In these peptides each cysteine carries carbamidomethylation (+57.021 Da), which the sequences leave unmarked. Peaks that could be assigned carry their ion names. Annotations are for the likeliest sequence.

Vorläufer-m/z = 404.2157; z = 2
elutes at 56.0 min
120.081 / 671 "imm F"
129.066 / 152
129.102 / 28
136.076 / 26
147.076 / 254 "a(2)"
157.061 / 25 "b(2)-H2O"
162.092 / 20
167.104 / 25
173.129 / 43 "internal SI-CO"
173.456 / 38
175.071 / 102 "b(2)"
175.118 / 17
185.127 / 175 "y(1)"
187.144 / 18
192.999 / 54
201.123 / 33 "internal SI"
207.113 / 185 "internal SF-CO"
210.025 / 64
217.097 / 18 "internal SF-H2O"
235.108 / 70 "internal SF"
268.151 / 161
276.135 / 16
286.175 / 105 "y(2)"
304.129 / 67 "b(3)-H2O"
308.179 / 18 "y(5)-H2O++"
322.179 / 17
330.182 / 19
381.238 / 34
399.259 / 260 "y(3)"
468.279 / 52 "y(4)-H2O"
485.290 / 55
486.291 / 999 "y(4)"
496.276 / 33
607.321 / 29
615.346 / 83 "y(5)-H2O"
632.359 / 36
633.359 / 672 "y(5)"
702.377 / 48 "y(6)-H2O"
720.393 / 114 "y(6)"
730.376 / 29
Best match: SSFSITR[Label:13C(6)15N(4)]
Confidence: 0.99
Chemical formula: C28[13C]6H56N6[15N]4O12 | Theoretical neutral mass: 806.4162 Da | Backbone bonds with an ion: 6 of 6 | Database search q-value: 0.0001 | Species: Homo sapiens | Precursor neutral mass: 806.417 Da | Stretches of unproven order: none

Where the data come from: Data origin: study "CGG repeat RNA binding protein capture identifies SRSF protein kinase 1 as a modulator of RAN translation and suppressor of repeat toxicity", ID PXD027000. Species: Homo sapiens. Sample conditions: strain: HEK293T; material: cells; extract: FLAG pull-down of PP7-tagged RNA. Protein cleavage by trypsin. These are HCD spectra acquired on Orbitrap Fusion.